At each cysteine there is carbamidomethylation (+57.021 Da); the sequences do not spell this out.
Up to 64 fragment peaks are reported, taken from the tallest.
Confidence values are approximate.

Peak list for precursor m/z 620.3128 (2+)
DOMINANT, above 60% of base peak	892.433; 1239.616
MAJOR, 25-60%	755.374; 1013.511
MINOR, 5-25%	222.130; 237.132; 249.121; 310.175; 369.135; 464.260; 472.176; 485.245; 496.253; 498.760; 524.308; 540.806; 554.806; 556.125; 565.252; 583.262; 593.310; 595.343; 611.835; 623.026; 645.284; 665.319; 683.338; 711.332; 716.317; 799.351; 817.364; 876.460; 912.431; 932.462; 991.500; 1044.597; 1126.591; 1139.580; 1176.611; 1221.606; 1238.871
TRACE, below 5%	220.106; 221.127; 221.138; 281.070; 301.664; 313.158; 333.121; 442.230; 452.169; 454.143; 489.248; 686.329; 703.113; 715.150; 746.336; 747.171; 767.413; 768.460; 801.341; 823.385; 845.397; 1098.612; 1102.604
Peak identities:
  310.175 y2
  524.308 y4
  595.343 y5
  755.374 y6
  892.433 y7
  991.500 y8
  496.253 y8++
  249.121 b2
  485.245 b4
  645.284 b5
  716.317 b6
  817.364 b7
  799.351 b7-H2O
  912.431 b8-H2O
  221.127 a2
  1239.616 p
  333.121 internal CAT
  369.135 internal HCA
Best hit: TFVHCATIYK
Estimated probability: 99%
Competing matches: nothing close
Modified residues: only the fixed ones | Elemental formula: C57H86N14O15S | Mass error: -0.6 ppm | Intensity explained: 55% | Bond coverage: 7 of 9 | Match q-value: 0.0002 | Observed mass: 1238.611 Da | Order not shown by the fragments: T1-F2, Y9-K10

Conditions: Taxonomy: Mus musculus. Experimental condition: treatment: proximity-dependent biotinylation of Lima1 interactors; extract: anti-biotin antibody enrichment of biotinylated peptides. The digestion used trypsin. Run on timsTOF Pro. Note that fragments of known charge are reported as if singly charged.